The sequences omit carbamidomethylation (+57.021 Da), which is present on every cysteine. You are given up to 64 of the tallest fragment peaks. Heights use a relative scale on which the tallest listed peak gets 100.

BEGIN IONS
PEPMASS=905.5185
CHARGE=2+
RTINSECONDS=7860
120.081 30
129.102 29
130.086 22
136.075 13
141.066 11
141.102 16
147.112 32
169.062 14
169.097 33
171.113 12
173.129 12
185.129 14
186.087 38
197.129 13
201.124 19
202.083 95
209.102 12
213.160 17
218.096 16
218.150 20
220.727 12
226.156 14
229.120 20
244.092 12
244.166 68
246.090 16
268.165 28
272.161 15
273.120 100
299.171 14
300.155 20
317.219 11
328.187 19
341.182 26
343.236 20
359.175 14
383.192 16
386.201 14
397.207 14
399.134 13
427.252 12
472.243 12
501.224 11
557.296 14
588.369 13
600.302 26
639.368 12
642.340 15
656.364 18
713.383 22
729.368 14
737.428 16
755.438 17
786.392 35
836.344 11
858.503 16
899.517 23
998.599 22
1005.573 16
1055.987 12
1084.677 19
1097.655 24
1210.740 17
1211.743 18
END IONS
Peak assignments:
147.112	y1 +K
244.166	y2 +P
343.236	y3 +V
899.517	y9
998.599	y10 +V
1097.655	y11 +V
1210.740	y12 +L
202.083	b2 +SN
273.120	b3 +A
386.201	b4 +I
501.224	b5 +D
600.302	b6 +V
713.383	b7 +L
129.102	y1-18
130.086	y1-17
226.156	y2-18
299.171	NAI internal
300.155	AID internal
328.187	IDV internal
427.252	DVLV internal
1211.743	y12 M+1
Peptide call: SNAIDVLVVDSVAALVPK - very high, 99%
Formula: C81H140N20O26
Residues the ladder does not order: S1-N2, D10-L15

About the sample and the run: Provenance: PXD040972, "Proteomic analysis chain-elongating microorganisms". Sample details: organism: Clostridium kluyveri-dominated enrichment culture; material: cell pellet; medium: mineral medium. The enzyme used for digestion was trypsin. Spectra from Q Exactive, fragmentation method HCD.